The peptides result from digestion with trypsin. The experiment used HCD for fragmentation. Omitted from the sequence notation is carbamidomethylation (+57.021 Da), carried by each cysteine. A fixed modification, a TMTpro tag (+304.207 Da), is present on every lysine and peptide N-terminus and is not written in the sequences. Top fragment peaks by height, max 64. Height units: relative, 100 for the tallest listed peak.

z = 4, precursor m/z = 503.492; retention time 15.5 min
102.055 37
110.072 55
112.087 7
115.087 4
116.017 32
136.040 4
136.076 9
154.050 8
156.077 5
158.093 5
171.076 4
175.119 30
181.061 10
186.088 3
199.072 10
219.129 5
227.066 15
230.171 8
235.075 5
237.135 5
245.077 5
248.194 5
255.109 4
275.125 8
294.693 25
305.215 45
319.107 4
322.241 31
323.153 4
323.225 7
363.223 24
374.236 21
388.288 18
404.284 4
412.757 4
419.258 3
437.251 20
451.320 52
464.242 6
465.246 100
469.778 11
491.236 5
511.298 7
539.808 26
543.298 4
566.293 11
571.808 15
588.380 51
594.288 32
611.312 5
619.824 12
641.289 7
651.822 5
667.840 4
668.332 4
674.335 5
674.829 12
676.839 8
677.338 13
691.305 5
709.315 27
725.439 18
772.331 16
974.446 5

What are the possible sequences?
CEDCGM[Oxidation]NVHHK [0.99]

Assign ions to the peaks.
465.25: b1 | 110.07: Imm-H | 451.32: y1 | 588.38: y2 | 305.22: tag ion | 102.06: Imm-E | 594.29: b2 | 709.32: b3 | 539.81: y7-CH4SO++ | 294.69: y2++ | 363.22: y3++ | 437.25: a1 | 725.44: y3 | 227.07: ED-H2O internal | 571.81: y7++ | 619.82: y8-CH4SO++ | 469.78: y5++ | 566.29: a2 | 275.13: HH internal | 511.30: y6-CH4SO++ | 691.31: b3-H2O | 237.14: VH internal | 651.82: y8++ | 245.08: ED internal | 543.30: y6++ | 412.76: y4++ | 319.11: GM[Oxidation]N internal

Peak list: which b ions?
b1, b2 and b3.

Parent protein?
Protein kinase C delta type (PRKCD, Q05655, Homo sapiens), residues 261 to 271.

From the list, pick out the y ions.
y1, y2, y3, y4, y5, y6, y7 and y8.